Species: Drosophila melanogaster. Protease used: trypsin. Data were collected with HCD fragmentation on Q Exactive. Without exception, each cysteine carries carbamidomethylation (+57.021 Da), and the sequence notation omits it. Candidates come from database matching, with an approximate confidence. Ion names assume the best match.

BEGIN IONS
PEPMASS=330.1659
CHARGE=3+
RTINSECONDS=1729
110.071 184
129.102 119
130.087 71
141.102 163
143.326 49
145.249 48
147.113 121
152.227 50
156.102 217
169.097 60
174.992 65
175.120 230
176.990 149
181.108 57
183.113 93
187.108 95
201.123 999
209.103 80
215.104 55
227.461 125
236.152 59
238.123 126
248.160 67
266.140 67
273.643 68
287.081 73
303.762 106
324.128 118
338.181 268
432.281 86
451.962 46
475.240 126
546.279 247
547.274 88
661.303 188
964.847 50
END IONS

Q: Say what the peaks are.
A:
ion	m/z
y(1) +R	175.120
y(2) +Y	338.181
y(3) +H	475.240
y(3) 2+	238.123
y(4) +A	546.279
y(4) 2+	273.643
y(5) +D	661.303
a(2)	201.123
AH-CO internal	181.108
VD-CO internal	187.108
AH internal	209.103
VD internal	215.104
DAH internal	324.128
immonium H	110.071

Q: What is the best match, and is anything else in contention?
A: DIVDAHYR - 99%

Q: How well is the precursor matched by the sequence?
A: Calculated m/z 330.1664 implies an error of -1.5 ppm.

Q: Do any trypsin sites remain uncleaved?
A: Zero.

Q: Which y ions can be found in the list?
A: y1, y2, y3, y4 and y5.

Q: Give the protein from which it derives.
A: Glutamine synthetase 2 cytoplasmic (Gs2, P20478), residues 180 to 187; number of other genes with the same peptide: 1.